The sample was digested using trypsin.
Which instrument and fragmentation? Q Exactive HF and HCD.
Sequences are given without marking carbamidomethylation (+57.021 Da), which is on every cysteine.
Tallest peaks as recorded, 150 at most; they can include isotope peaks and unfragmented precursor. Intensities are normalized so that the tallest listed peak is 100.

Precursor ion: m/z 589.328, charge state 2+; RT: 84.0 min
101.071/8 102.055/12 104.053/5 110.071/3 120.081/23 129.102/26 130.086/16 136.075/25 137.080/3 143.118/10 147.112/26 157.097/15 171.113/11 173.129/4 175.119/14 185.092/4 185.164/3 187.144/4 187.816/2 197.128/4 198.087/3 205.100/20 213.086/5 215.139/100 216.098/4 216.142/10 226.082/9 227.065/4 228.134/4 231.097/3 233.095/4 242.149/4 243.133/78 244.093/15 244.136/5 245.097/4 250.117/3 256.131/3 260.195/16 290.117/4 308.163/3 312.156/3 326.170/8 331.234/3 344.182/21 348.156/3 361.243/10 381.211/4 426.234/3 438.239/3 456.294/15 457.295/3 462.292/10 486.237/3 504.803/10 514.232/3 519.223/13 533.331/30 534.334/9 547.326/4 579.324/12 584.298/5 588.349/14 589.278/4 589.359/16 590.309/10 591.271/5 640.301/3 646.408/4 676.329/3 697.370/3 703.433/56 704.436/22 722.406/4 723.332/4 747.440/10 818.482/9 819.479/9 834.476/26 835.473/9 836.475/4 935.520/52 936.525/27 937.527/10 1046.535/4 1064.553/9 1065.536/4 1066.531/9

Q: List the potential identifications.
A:
* LETMGIATTIK, probability 99%

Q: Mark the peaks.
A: {"147.112": "y1 +K", "260.195": "y2 +I", "361.243": "y3 +T", "462.292": "y4 +T", "533.331": "y5 +A", "646.408": "y6 +I", "703.433": "y7 +G", "834.476": "y8 +M", "935.520": "y9 +T", "1064.553": "y10 +E", "243.133": "b2 +LE", "344.182": "b3 +T", "129.102": "y1-H2O", "130.086": "y1-NH3", "1046.535": "y10-H2O", "326.170": "b3-H2O", "514.232": "b5-H2O", "215.139": "a2", "143.118": "GI-CO internal", "171.113": "GI internal", "205.100": "TM-CO internal", "213.086": "ET-H2O internal", "231.097": "ET internal", "233.095": "TM internal", "242.149": "GIA internal", "290.117": "TMG internal", "102.055": "immonium E", "104.053": "immonium M", "216.142": "a2 13C", "244.136": "b2 13C", "534.334": "y5 13C", "704.436": "y7 13C", "835.473": "y8 13C", "836.475": "y8 13C2", "936.525": "y9 13C", "937.527": "y9 13C2"}

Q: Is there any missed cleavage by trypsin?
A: No, none.

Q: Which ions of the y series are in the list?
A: y1, y2, y3, y4, y5, y6, y7, y8, y9 and y10.

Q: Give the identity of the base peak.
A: What appears at m/z 215.139 is a2, namely the first 2 residues (LE), charge 1+, minus CO.